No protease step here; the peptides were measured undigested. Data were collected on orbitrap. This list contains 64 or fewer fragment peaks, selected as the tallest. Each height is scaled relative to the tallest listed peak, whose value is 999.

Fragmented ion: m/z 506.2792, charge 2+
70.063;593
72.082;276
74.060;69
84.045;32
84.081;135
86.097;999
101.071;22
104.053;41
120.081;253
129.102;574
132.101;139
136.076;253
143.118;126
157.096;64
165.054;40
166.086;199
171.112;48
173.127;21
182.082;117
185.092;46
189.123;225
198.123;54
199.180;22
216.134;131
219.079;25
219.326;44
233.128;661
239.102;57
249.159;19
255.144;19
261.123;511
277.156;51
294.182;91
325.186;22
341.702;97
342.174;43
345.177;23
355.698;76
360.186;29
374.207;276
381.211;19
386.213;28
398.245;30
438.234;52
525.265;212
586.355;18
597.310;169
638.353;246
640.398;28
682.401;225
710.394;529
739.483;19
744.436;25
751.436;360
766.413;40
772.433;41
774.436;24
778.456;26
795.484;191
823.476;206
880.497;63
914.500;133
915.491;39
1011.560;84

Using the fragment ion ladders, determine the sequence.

The precursor appears at m/z 506.2792 with charge 2+; its neutral mass is 1010.544 Da.

y ladder (C-terminus first), start = water + proton (19.018):
y1 166.086: +147.068 = F
y2 294.182: +128.096 = K
y3 381.211: +87.029 = S
y4 438.234: +57.023 = G
y5 525.265: +87.031 = S
y6 638.353: +113.088 = L/I
y7 751.436: +113.083 = L/I
y8 914.500: +163.064 = Y
How far from the last y ion to MH+? 97.05 = P

Stepping through the b ions from the N-terminus, beginning from a proton (1.007):
b2 261.123: +260.116 = a gap, perhaps L/I + M(+15.99), or P + Y
b3 374.207: +113.084 = L/I

The peptide matched here is PYLISGSKF; its mass is calculated as 1010.544 Da. The steps do not tell L from I, so the letters chosen there are not shown by the ladders.

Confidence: confident, 99%
Explained peaks:
ion	m/z
immonium L/I	86.097
a2	233.128
immonium P	70.063
b2	261.123
y7	751.436
b3	374.207
immonium F	120.081
immonium Y	136.076
y6	638.353
y5	525.265
y1	166.086
immonium K-17	84.081
y8	914.500
int SK	216.134
y2	294.182
int SK-18	198.123
y4	438.234
y2-17	277.156
int SGSK	360.186
int ISGS	345.177
y3	381.211